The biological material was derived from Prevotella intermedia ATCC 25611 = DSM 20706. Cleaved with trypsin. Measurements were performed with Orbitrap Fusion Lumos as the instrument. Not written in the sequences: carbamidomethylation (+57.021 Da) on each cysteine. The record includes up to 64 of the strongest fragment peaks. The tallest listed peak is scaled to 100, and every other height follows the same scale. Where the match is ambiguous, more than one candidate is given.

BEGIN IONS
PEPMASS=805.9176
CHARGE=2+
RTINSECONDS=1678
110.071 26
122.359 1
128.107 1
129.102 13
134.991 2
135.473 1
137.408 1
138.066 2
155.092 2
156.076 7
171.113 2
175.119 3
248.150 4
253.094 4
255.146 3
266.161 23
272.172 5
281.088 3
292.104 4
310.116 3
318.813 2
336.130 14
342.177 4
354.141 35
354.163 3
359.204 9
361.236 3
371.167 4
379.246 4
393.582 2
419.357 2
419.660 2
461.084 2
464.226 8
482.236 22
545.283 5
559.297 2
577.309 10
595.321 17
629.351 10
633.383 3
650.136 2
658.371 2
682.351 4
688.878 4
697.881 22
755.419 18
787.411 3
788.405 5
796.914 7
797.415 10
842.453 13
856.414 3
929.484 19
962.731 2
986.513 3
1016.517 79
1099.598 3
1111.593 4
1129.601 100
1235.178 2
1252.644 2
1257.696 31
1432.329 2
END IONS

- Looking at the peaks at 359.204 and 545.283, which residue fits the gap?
  Gap: 186.079 | Match: tryptophan (W) | Residue mass: 186.079

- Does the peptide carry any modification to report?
  Negative.

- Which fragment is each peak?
  175.12: y1 +R, 272.17: y2 +P, 359.20: y3 +S, 545.28: y4 +W, 658.37: y5 +L, 755.42: y6 +P, 842.45: y7 +S, 929.48: y8 +S, 1016.52: y9 +S, 1129.60: y10 +L, 1257.70: y11 +K, 629.35: y11^2, 697.88: y12^2 +H, 354.14: b3 +TDH, 482.24: b4 +K, 595.32: b5 +L, 682.35: b6 +S, 856.41: b8 +SS, 1252.64: b11 +PLW, 255.15: y2-NH3, 342.18: y3-NH3, 1111.59: y10-H2O, 688.88: y12-H2O^2, 336.13: b3-H2O, 464.23: b4-H2O, 577.31: b5-H2O, 796.91: parent-H2O^2, 253.09: int. DH, 266.16: int. HK, 379.25: int. HKL, 110.07: imm. H, 797.42: parent-H2O^2 13C

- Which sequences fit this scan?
  1. TDHKLSSSPLWSPR: high, 99%

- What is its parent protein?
  Cell envelope biogenesis protein OmpA (CTM62_09110, A0A2D3L8F9), residues 619 to 632 (not unique: other genes encoding it, 12).

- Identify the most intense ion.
  m/z 1129.601 is identified as y10, representing the last 10 residues (LSSSPLWSPR), charge 1+.

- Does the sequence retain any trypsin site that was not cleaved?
  1, C-terminal to K4.

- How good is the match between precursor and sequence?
  Compared with the calculated m/z (805.9179), the error amounts to -0.4 ppm.